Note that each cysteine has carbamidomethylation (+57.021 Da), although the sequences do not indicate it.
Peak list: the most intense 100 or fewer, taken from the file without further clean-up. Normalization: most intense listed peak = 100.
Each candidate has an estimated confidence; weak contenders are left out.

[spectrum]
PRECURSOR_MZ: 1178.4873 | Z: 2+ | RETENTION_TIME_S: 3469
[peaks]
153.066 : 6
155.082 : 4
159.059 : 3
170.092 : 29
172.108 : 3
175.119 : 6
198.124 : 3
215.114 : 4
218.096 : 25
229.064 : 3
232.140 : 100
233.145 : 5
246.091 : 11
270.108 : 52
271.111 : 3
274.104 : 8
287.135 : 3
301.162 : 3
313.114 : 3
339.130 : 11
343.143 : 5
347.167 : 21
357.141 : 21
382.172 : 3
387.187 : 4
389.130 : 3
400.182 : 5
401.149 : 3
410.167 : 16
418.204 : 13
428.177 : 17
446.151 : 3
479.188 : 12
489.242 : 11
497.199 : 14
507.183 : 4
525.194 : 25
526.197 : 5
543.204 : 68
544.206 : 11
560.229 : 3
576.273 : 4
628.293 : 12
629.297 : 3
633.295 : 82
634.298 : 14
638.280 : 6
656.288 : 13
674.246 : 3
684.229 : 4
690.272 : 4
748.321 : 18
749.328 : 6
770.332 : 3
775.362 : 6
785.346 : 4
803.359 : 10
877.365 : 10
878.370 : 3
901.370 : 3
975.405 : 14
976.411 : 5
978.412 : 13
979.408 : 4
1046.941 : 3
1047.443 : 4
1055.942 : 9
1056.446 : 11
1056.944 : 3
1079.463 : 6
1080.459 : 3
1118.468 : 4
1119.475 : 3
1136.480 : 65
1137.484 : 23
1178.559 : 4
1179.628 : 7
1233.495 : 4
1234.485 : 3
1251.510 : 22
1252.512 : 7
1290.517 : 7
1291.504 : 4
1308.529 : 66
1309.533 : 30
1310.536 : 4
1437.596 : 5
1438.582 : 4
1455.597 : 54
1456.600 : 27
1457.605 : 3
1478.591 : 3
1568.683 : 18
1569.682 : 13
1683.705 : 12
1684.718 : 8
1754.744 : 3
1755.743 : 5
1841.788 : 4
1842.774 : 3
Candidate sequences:
  NMPGDSADLFGDGTTEDGSAAN(+0.98)GR: 0.99
Formula: C93H142N28O42S
Precursor mass error: +1.8 ppm
Share of listed intensity explained: 80%
Bond coverage: 21 of 23
From protein: Caytaxin (ATCAY, Q86WG3)
Observed mass: 2354.960 Da
Order taken from the database: N1-M2, G4-D5
Marked peaks:
155.082 → int PG
175.119 → y1
215.114 → y2-NH3
218.096 → a2
229.064 → b2-NH3
232.140 → y2
233.145 → y2 M+1
246.091 → b2
270.108 → int PGD
271.111 → int PGD M+1
274.104 → int DSA
287.135 → int GSAA
343.143 → b3
347.167 → y3
357.141 → int PGDS
387.187 → int SADL
389.130 → int DSAD
401.149 → int MPGD
418.204 → y4
428.177 → int PGDSA
489.242 → y5
543.204 → int PGDSAD
544.206 → int PGDSAD M+1
560.229 → y12-NH3++
576.273 → y6
633.295 → y7
634.298 → y7 M+1
748.321 → y8
749.328 → y8 M+1
877.365 → y9
878.370 → y9 M+1
901.370 → b9
978.412 → y10
979.408 → y10 M+1
1046.941 → y22-H2O++
1047.443 → y22-H2O++ M+1
1055.942 → y22++
1056.446 → y22++ M+1
1056.944 → y22++ M+2
1079.463 → y11
1080.459 → y11 M+1
1118.468 → y12-H2O
1119.475 → y12-H2O M+1
1136.480 → y12
1137.484 → y12 M+1
1233.495 → y13-H2O
1251.510 → y13
1252.512 → y13 M+1
1290.517 → y14-H2O
1291.504 → y14-NH3
1308.529 → y14
1309.533 → y14 M+1
1310.536 → y14 M+2
1437.596 → y15-H2O
1438.582 → y15-NH3
1455.597 → y15
1456.600 → y15 M+1
1457.605 → y15 M+2
1568.683 → y16
1569.682 → y16 M+1
1683.705 → y17
1684.718 → y17 M+1
1754.744 → y18
1755.743 → y18 M+1
1841.788 → y19

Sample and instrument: Sample source (organism): Homo sapiens. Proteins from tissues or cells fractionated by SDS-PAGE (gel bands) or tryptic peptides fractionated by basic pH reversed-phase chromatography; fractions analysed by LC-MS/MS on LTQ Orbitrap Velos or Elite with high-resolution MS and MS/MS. Conditions of this sample: clinical group: histologically normal; time: adult; material: frontal cortex; extract: basic reversed-phase peptide fractionation; method: basic reversed-phase fractionation, LTQ Orbitrap Elite; fraction: 21. Proteolysis was carried out with trypsin. Peptide fragmentation: HCD.